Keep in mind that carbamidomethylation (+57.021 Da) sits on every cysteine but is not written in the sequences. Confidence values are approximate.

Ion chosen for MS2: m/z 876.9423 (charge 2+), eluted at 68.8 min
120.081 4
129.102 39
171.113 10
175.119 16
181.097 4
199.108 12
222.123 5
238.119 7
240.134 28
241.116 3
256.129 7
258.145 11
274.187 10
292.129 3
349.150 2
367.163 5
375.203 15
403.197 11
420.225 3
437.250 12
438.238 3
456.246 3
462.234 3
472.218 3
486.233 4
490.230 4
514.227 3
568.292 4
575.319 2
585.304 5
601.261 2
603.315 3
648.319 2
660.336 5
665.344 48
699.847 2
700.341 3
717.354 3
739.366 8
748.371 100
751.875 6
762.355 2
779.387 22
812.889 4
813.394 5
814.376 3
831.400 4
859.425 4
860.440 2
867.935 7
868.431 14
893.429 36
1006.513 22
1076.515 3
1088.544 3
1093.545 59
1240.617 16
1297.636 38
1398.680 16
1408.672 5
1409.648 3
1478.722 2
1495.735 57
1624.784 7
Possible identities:
- KEPTGFSLNNPMYVR (near certain)
Elemental formula: C78H121N21O23S
Theoretical neutral mass: 1751.8665 Da
Precursor mass error: +2.0 ppm
Explained intensity: 84%
Backbone bonds with an ion: 14 of 14
From protein: Stabilizer of axonemal microtubules 4 (SAXO4, Q7Z5V6)
Organism: Homo sapiens
Identified fragments: 120.081 immonium F; 171.113 internal PT-CO; 175.119 y(1); 181.097 internal PT-H2O; 199.108 internal PT; 238.119 internal PTG-H2O; 240.134 b(2)-H2O; 241.116 b(2)-NH3; 256.129 internal PTG; 258.145 b(2); 274.187 y(2); 292.129 internal GFS; 403.197 internal PTGF; 420.225 y(3)-NH3; 437.250 y(3); 438.238 b(4)-H2O; 456.246 b(4); 462.234 internal FSLN; 490.230 internal PTGFS; 568.292 y(4); 603.315 internal PTGFSL; 648.319 y(5)-NH3; 660.336 b(6); 665.344 y(5); 699.847 y(12)(2+); 739.366 y(13)-H2O(2+); 748.371 y(13)(2+); 762.355 y(6)-NH3; 779.387 y(6); 812.889 y(14)(2+); 813.394 y(14)(2+) isotope; 867.935 precursor-H2O(2+); 868.431 precursor-NH3(2+); 893.429 y(7); 1006.513 y(8); 1076.515 y(9)-NH3; 1088.544 b(10); 1093.545 y(9); 1240.617 y(10); 1297.636 y(11); 1398.680 y(12); 1478.722 y(13)-NH3; 1495.735 y(13); 1624.784 y(14)

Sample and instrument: In terms of species, the sample is from Homo sapiens. The protease here was trypsin. The method of fragmentation was HCD.